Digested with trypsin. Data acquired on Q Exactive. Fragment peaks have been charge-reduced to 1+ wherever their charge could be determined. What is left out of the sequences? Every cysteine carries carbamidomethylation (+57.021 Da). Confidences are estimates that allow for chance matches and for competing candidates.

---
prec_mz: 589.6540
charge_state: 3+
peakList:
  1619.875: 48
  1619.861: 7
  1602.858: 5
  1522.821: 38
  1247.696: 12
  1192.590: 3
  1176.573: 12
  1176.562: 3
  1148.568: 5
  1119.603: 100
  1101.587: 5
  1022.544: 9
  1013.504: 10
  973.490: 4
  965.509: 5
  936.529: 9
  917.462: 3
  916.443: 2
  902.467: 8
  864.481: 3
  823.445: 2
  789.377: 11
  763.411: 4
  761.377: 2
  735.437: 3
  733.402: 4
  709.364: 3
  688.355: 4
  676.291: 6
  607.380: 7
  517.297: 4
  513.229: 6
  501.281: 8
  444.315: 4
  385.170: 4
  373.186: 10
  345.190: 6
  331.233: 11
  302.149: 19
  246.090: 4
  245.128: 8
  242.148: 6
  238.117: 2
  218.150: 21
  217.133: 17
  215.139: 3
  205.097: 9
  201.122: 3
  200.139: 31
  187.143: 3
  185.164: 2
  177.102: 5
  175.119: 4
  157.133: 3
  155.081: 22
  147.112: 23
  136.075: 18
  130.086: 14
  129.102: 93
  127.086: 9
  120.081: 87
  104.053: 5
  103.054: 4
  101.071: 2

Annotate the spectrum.
1119.60 → y10
129.10 → y1-H2O
120.08 → imm F
1619.88 → y15
1522.82 → y14
200.14 → y2-H2O
147.11 → y1
155.08 → internal-PG
218.15 → y2
302.15 → b3
136.08 → imm Y
217.13 → a2
130.09 → y1-NH3
1247.70 → y11
331.23 → y3
373.19 → internal-PGFA
205.10 → internal-GF
1022.54 → y9
127.09 → internal-PG-CO
501.28 → internal-PGFAK
245.13 → b2
607.38 → y5
676.29 → internal-PGTEQY
513.23 → internal-PGTEQ
1101.59 → y10-H2O
177.10 → internal-GF-CO
733.40 → y13²⁺
385.17 → internal-PGTE
444.32 → y4
735.44 → y6
864.48 → y7
201.12 → y2-NH3
101.07 → imm Q

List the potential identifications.
FPGFAKPGTEQYLLAK
Chance of being right: 99%
Competing matches: none

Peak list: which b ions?
b2 and b3.

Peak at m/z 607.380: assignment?
The peak at m/z 607.380 comes from y5, that is, the last 5 residues (YLLAK), charge 1+.

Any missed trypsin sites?
No.

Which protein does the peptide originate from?
Sorting nexin-9 (SNX9, Q9Y5X1), residues 208 to 223.